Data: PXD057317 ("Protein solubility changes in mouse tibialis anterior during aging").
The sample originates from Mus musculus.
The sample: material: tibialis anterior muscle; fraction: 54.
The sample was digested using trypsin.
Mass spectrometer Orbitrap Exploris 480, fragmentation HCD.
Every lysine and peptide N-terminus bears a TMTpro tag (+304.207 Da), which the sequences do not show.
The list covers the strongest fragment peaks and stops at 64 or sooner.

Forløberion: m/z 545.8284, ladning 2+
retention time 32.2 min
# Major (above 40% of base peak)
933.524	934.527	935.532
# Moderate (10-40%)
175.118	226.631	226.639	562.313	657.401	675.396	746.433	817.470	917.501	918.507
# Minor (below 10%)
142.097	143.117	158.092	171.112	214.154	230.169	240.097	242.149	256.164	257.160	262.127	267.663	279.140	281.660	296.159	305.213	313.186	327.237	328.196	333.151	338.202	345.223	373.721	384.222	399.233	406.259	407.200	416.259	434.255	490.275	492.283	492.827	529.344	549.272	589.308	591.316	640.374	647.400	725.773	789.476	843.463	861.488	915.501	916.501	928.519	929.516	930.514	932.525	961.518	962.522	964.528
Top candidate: EQLAAVR [99%]
Modifications: only the fixed ones; Formula: C41[13C]7H84N12[15N]2O14; Monoisotopic mass: 1089.6467 Da; Error: -4.1 ppm; Bond coverage: 6 of 6; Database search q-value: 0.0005; Protein match: UBX domain-containing protein 1 (Ubxn1, Q922Y1); Protein positions: 234-240; Observed mass: 1089.642 Da; Order taken from the database: none
Assignments:
y1-NH3+	158.092
y1+	175.118
internal AAV	242.149
internal LAA	256.164
y2-NH3+	257.160
whole tag	305.213
internal QLA	313.186
y3-NH3+	328.196
y3+	345.223
internal QLAA	384.222
y4-NH3+	399.233
a1+	406.259
y4+	416.259
b1+	434.255
y5+	529.344
b2+	562.313
y6-NH3+	640.374
a3+	647.400
y6+	657.401
b3+	675.396
b4+	746.433
a5+	789.476
b5+	817.470